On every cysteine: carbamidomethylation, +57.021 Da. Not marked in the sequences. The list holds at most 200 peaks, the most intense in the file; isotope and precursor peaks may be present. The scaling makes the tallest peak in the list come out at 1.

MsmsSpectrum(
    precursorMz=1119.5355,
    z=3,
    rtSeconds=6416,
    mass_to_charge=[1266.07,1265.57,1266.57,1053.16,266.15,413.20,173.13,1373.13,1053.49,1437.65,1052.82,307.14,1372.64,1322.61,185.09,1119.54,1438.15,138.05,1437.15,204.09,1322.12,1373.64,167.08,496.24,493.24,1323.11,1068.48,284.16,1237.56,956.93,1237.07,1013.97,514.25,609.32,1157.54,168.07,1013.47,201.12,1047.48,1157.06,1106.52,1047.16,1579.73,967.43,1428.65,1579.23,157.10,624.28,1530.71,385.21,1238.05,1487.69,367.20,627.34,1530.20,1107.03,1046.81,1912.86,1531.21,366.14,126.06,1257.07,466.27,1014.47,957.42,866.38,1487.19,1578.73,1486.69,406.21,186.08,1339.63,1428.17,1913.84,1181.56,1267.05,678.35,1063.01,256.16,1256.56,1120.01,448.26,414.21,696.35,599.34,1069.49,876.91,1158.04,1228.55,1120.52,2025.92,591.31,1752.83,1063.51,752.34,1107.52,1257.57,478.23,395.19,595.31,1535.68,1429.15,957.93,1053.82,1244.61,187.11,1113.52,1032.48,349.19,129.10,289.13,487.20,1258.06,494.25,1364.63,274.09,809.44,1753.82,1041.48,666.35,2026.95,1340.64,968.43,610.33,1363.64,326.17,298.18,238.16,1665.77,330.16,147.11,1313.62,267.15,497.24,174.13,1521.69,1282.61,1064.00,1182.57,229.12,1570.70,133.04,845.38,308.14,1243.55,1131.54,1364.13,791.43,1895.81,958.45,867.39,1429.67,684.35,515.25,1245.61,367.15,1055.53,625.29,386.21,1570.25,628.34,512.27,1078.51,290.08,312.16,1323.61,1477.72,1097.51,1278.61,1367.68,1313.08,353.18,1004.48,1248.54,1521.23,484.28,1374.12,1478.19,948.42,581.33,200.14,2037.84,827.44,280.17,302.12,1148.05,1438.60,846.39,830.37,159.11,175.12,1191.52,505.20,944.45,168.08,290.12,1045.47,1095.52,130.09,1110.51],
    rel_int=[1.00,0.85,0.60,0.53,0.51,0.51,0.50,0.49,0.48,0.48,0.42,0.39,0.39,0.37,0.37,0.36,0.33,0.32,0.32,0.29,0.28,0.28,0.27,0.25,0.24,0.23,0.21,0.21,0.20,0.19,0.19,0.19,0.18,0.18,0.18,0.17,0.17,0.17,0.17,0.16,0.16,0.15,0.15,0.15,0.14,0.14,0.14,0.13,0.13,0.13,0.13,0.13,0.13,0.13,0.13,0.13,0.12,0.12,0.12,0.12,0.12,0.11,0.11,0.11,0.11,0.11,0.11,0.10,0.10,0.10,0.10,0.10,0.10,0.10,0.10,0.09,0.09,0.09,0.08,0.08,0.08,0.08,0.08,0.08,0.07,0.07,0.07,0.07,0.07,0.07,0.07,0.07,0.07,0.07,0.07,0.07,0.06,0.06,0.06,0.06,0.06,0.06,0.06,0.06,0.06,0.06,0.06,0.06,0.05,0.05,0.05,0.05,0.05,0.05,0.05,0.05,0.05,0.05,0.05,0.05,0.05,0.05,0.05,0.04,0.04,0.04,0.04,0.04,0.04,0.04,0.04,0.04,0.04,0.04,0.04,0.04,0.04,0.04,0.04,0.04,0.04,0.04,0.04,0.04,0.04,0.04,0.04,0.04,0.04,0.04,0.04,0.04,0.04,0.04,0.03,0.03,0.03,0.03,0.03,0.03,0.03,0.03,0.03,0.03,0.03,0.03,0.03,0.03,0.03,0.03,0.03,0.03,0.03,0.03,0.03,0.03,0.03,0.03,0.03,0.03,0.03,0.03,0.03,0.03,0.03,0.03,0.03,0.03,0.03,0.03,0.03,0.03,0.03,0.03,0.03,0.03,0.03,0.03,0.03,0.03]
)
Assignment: SLPSVETLGCTSVICSD[Dehydrated]KTGTLTTNQMSVCK
Confidence: low, 60%
Not ruled out: SLPSVETLGCTSVICSDKT[Dehydrated]GTLTTNQMSVCK (very low, 20%); SLPSVETLGCTSVICS[Dehydrated]DKTGTLTTNQMSVCK (very low, 10%)
The fragments leave the site open.
Species: Mus musculus
Measured neutral mass: 3355.585 Da
Peak assignments (first sequence): 129.10 (y1-H2O+); 130.09 (y1-NH3+); 133.04 (immonium C(cam)); 147.11 (y1+); 157.10 (int. PS-CO); 159.11 (int. SV-CO); 167.08 (int. PS-H2O); 173.13 (a2+); 174.13 (a2+ iso1); 185.09 (int. PS); 187.11 (int. SV); 201.12 (b2+); 229.12 (int. VE); 266.15 (int. PSV-H2O); 267.15 (int. PSV-H2O iso1); 280.17 (b3-H2O+); 284.16 (int. PSV); 289.13 (y2-H2O+); 290.12 (y2-NH3+); 298.18 (b3+); 307.14 (y2+); 308.14 (y2+ iso1); 312.16 (int. VET-H2O); 330.16 (int. VET); 367.20 (b4-H2O+); 385.21 (b4+); 386.21 (b4+ iso1); 406.21 (y3+); 413.20 (int. PSVE); 414.21 (int. PSVE iso1); 466.27 (b5-H2O+); 484.28 (b5+); 493.24 (y4+); 514.25 (int. PSVET); 515.25 (int. PSVET iso1); 595.31 (b6-H2O+); 624.28 (y5+); 625.29 (y5+ iso1); 627.34 (int. PSVETL); 628.34 (int. PSVETL iso1); 696.35 (b7-H2O+); 752.34 (y6+); 809.44 (b8-H2O+); 866.38 (y7+); 867.39 (y7+ iso1); 876.91 (y16++); 948.42 (y17-NH3++); 956.93 (y17++); 967.43 (y8+); 1004.48 (y18-H2O++); 1013.47 (y18++); 1013.97 (y18++ iso1); 1014.47 (y18++ iso2); 1052.82 (y29+++); 1053.16 (y29+++ iso1); 1053.49 (y29+++ iso2); 1053.82 (y29+++ iso3); 1063.01 (y19++); 1063.51 (y19++ iso1); 1068.48 (y9+); 1069.49 (y9+ iso1); 1097.51 (y20-H2O++); 1106.52 (y20++); 1107.03 (y20++ iso1); 1107.52 (y20++ iso2); 1113.52 (precursor-H2O+++); 1148.05 (y21-H2O++); 1157.06 (y21++); 1181.56 (y10+); 1182.57 (y10+ iso1); 1228.55 (y22-NH3++); 1237.07 (y22++); 1237.56 (y22++ iso1); 1256.56 (y23-H2O++); 1265.57 (y23++); 1266.07 (y23++ iso1); 1266.57 (y23++ iso2); 1282.61 (y11+); 1322.12 (y24++); 1322.61 (y24++ iso1); 1323.11 (y24++ iso2); 1323.61 (y24++ iso3); 1339.63 (y12+); 1340.64 (y12+ iso1); 1363.64 (y25-H2O++); 1372.64 (y25++); 1373.13 (y25++ iso1); 1373.64 (y25++ iso2); 1428.65 (y26-NH3++); 1429.15 (y26-NH3++ iso1); 1437.15 (y26++); 1437.65 (y26++ iso1); 1438.15 (y26++ iso2); 1478.19 (y27-NH3++); 1486.69 (y27++); 1487.19 (y27++ iso1); 1487.69 (y27++ iso2); 1521.69 (y28-NH3++); 1530.20 (y28++); 1530.71 (y28++ iso1); 1531.21 (y28++ iso2); 1578.73 (y29++); 1579.23 (y29++ iso1); 1579.73 (y29++ iso2); 1752.83 (y16+); 1753.82 (y16+ iso1); 1895.81 (y17-NH3+); 1912.86 (y17+); 2025.92 (y18+)

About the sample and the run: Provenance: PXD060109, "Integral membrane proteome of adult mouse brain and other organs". The biological material was derived from Mus musculus. Digestion protease: trypsin.